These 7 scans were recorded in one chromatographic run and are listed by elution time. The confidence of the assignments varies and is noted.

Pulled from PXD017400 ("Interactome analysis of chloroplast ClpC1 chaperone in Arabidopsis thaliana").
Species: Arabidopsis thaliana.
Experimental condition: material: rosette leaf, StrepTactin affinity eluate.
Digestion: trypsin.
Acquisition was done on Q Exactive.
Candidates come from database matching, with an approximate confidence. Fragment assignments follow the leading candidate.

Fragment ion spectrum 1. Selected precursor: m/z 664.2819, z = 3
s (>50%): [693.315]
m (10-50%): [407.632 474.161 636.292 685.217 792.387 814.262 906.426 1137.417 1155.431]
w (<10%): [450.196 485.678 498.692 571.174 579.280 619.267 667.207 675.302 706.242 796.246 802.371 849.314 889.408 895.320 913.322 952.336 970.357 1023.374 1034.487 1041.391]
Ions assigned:
  579.280 y_6
  636.292 y_7
  693.315 y_8
  792.387 y_9
  906.426 y_10
  571.174 b_5
  685.217 b_6
  814.262 b_7
  913.322 b_8
  619.267 y_7-NH3
  675.302 y_8-H2O
  889.408 y_10-NH3
  667.207 b_6-H2O
  796.246 b_7-H2O
  895.320 b_8-H2O
Plausible peptides: {"M(ox)VGENNEVTANVGGGSSSNK, carrying an aluminium ion in place of three protons (+23.958 Da) at an undetermined site": "40%"}
Precursor neutral mass: 1989.824 Da

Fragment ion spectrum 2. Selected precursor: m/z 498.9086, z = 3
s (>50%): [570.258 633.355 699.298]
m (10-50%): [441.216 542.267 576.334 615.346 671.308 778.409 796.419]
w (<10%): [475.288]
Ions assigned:
  475.288 y_4
  576.334 y_5
  633.355 y_6
  796.419 y_7
  441.216 b_4
  570.258 b_5
  699.298 b_6
  615.346 y_6-H2O
  778.409 y_7-H2O
  542.267 a_5
  671.308 a_6
Plausible peptides: {"M(ox)PT(-h2o)LEEYGTNLTK": "35%", "M(ox)PTLE(-h2o)EYGTNLTK": "30%", "M(ox)PTLEE(-h2o)YGTNLTK": "20%"}
Precursor neutral mass: 1493.704 Da

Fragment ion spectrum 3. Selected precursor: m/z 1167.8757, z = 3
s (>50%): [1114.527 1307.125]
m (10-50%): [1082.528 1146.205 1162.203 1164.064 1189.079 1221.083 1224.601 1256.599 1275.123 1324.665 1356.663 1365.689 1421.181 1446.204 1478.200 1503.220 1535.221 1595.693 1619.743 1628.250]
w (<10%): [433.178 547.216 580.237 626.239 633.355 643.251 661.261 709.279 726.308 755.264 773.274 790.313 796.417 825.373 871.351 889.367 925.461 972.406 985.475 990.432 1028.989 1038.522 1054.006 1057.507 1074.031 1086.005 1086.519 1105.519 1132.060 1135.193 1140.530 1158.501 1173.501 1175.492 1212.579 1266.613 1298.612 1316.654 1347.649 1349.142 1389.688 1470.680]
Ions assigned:
  633.355 y_6
  796.417 y_7
  925.461 y_8
  1365.689 y_12
  985.475 y_17²⁺
  1028.989 y_18²⁺
  1057.507 y_19²⁺
  1086.005 y_20²⁺
  1114.527 y_21²⁺
  1164.064 y_22²⁺
  1221.083 y_23²⁺
  1256.599 y_24²⁺
  1307.125 y_25²⁺
  1356.663 y_26²⁺
  1421.181 y_27²⁺
  1478.200 y_28²⁺
  1535.221 y_29²⁺
  1628.250 y_31²⁺
  433.178 b_4
  547.216 b_5
  661.261 b_6
  790.313 b_7
  889.367 b_8
  990.432 b_9
  1175.492 b_11
  1105.519 y_21-H2O²⁺
  1212.579 y_23-NH3²⁺
  1298.612 y_25-NH3²⁺
  1347.649 y_26-H2O²⁺
  1619.743 y_31-NH3²⁺
  643.251 b_6-H2O
  726.308 b_7-CH4SO
  773.274 b_7-NH3
  825.373 b_8-CH4SO
  871.351 b_8-H2O
  972.406 b_9-H2O
  1162.203 precursor-NH3³⁺
Plausible peptides: {"M(ox)VGENNEVTANVGGGSSSNK(cam)MPTLEEYGTNLTK": "60%", "M(ox)VGENNEVTANVGGGSSSNKM(cam)PTLEEYGTNLTK": "10%"}
Precursor neutral mass: 3500.605 Da

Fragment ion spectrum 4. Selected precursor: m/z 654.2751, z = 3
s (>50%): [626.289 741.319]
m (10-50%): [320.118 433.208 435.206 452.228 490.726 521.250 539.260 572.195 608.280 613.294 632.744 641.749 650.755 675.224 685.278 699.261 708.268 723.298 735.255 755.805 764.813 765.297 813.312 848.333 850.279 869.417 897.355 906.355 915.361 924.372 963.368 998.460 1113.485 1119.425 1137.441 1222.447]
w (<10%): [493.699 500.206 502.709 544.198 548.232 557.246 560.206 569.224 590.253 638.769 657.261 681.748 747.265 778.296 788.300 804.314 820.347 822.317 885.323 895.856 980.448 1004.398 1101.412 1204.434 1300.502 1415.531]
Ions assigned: none
Plausible peptides: unknown
Precursor neutral mass: 1959.803 Da

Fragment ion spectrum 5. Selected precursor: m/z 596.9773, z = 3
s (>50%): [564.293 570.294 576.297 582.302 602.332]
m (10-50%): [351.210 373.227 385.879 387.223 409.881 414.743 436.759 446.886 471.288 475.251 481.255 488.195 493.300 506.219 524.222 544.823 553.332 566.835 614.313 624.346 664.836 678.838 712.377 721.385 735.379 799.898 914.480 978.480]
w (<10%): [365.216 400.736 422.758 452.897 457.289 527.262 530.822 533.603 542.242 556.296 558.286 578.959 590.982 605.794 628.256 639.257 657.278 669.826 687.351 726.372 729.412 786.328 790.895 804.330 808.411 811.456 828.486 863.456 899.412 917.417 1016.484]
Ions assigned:
  542.242 y_4
  657.278 y_5
  804.330 y_6
  917.417 y_7
  1016.484 y_8
  558.286 y_9²⁺
  387.223 b_6²⁺
  436.759 b_7²⁺
  493.300 b_8²⁺
  566.835 b_9²⁺
  624.346 b_10²⁺
  524.222 y_4-H2O
  639.257 y_5-H2O
  786.328 y_6-H2O
  899.412 y_7-H2O
  808.411 y_13-NH3²⁺
  556.296 b_4-NH3
  590.982 precursor-H2O³⁺
Plausible peptides: {"RRPYTVVLFDEIEK plus an aluminium ion in place of three protons (+23.958 Da), site not determined": "40%"}
Precursor neutral mass: 1787.910 Da

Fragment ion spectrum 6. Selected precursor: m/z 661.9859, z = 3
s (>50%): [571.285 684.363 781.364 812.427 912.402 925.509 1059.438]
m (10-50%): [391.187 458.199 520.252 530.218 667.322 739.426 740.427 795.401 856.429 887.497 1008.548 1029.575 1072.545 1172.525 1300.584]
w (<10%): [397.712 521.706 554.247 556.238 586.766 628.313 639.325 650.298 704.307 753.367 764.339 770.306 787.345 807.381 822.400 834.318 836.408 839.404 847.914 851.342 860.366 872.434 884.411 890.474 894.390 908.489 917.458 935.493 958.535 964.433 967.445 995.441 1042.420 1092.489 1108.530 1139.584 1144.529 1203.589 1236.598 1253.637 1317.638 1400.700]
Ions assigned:
  458.199 y_4
  571.285 y_5
  684.363 y_6
  812.427 y_7
  925.509 y_8
  1072.545 y_9
  1203.589 y_10
  1317.638 y_11
  520.252 b_5
  667.322 b_6
  781.364 b_7
  391.187 b_7²⁺
  912.402 b_8
  1059.438 b_9
  530.218 b_9²⁺
  1172.525 b_10
  586.766 b_10²⁺
  1300.584 b_11
  795.401 y_7-NH3
  397.712 y_7-H2O²⁺
  908.489 y_8-NH3
  1008.548 y_9-CH4SO
  1139.584 y_10-CH4SO
  1253.637 y_11-CH4SO
  1400.700 y_12-CH4SO
  764.339 b_7-NH3
  894.390 b_8-H2O
  995.441 b_9-CH4SO
  1042.420 b_9-NH3
  521.706 b_9-NH3²⁺
  1108.530 b_10-CH4SO
  639.325 a_6
  753.367 a_7
  884.411 a_8
  1144.529 a_10
  704.307 internal PDVFNM
Plausible peptides: {"AHPDVFNMM(ox)LQILED(-h2o)GR": "55%", "AHPDVFNMM(ox)LQILE(-h2o)DGR": "35%"}
Precursor neutral mass: 1982.936 Da

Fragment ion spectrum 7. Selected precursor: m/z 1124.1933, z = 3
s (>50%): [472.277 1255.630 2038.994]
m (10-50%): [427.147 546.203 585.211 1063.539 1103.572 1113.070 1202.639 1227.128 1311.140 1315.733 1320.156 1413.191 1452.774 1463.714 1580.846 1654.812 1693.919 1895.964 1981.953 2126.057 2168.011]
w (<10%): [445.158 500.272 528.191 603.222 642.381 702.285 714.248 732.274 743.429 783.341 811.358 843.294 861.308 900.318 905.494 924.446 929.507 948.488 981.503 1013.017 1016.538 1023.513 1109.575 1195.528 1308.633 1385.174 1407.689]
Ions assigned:
  472.277 y_4
  642.381 y_6
  743.429 y_7
  929.507 y_8
  1016.538 y_9
  1103.572 y_10
  1202.639 y_11
  1315.733 y_12
  1452.774 y_13
  1580.846 y_14
  1693.919 y_15
  1895.964 y_17
  948.488 y_17²⁺
  1013.017 y_18²⁺
  2126.057 y_19
  1063.539 y_19²⁺
  1113.070 y_20²⁺
  1227.128 y_22²⁺
  1255.630 y_23²⁺
  1320.156 y_24²⁺
  1413.191 y_26²⁺
  1463.714 y_27²⁺
  445.158 b_4
  546.203 b_5
  603.222 b_6
  732.274 b_7
  861.308 b_8
  1311.140 y_24-H2O²⁺
  427.147 b_4-H2O
  528.191 b_5-H2O
  585.211 b_6-H2O
  714.248 b_7-H2O
  843.294 b_8-H2O
  900.318 b_9-H2O
Plausible peptides: {"(fo)-AESETGEEGPMVTESDIQHIVSSWTGIPVEK": "90%"}
PTMs: formylation on the N-terminus | Matched intensity: 78% | Organism: Arabidopsis thaliana | Precursor neutral mass: 3369.558 Da